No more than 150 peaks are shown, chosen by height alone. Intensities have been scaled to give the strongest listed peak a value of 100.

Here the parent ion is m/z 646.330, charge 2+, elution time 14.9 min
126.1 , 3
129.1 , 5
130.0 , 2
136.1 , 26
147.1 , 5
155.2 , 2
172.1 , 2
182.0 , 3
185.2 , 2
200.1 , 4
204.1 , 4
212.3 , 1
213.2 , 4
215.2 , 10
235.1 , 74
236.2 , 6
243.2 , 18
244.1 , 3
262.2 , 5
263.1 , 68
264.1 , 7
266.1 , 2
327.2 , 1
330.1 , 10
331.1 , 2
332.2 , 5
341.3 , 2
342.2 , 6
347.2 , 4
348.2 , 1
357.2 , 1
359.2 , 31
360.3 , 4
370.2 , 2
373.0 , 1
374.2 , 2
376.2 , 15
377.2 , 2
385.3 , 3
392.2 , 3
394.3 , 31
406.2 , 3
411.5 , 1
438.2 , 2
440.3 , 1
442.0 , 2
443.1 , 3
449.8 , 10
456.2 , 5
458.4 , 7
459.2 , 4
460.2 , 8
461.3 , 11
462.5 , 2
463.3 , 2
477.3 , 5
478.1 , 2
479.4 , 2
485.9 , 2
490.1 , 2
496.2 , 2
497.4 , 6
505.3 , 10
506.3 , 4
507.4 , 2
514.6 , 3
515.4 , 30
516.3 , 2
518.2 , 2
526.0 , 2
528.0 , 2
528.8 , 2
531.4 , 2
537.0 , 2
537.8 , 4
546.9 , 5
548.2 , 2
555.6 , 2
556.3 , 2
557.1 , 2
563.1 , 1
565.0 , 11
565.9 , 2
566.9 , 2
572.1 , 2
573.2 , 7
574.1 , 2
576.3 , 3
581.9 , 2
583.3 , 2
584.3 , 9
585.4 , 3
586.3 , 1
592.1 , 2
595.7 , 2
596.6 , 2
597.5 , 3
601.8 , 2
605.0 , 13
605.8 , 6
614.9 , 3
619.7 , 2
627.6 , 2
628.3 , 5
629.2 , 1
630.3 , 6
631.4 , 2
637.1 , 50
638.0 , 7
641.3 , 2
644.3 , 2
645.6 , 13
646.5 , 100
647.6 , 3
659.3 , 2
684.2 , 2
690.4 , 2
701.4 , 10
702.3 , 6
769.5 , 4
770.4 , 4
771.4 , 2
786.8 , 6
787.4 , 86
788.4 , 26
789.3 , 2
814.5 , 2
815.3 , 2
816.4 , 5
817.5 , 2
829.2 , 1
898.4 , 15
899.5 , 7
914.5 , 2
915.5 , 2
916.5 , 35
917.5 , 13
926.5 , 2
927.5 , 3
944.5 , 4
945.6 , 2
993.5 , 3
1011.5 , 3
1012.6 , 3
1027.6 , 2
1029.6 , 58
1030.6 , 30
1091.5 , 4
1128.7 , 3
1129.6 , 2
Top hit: YVIEPNDEKGK (99%)
Monoisotopic mass: 1290.6456 Da | Explained intensity: 54% | Backbone bonds with an ion: 10 of 10 | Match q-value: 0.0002 | Protein: Extracellular solute-binding protein family 1 (Ccel_2112, B8I424) | Location: 299-309 | Protein's organism: Ruminiclostridium cellulolyticum | Neutral mass: 1290.645 Da | Order taken from the database: none
Fragment ions: 147.1 y1+ | 204.1 y2+ | 332.2 y3+ | 461.3 y4+ | 576.3 y5+ | 690.4 y6+ | 787.4 y7+ | 394.3 y7++ | 916.5 y8+ | 1029.6 y9+ | 515.4 y9++ | 565.0 y10++ | 263.1 b2+ | 376.2 b3+ | 505.3 b4+ | 573.2 b10++ | 129.1 y1-H2O+ | 769.5 y7-H2O+ | 898.4 y8-H2O+ | 449.8 y8-H2O++ | 1011.5 y9-H2O+ | 584.3 b5-H2O+ | 814.5 b7-NH3+ | 235.1 a2+ | 477.3 a4+ | 637.1 precursor-H2O++ | 377.2 b3+ M+1 | 506.3 b4+ M+1 | 585.4 b5-H2O+ M+1 | 788.4 y7+ M+1 | 917.5 y8+ M+1 | 1030.6 y9+ M+1

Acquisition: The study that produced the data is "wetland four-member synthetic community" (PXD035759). Conditions of this sample: organism: Ruminiclostridium cellulolyticum + Desulfovibrio vulgaris + Methanospirillum hungatei + Methanosaeta concilii; strain: H10 + Hildenborough + JF-1 + GP6; material: cells (quad-culture cell pellet); medium: modified VM medium with 10 g/L cellulose. Digestion enzyme: trypsin. Spectra from LTQ Orbitrap Elite, fragmentation method HCD. Fragments were measured at unit resolution, so match them within 0.5 m/z.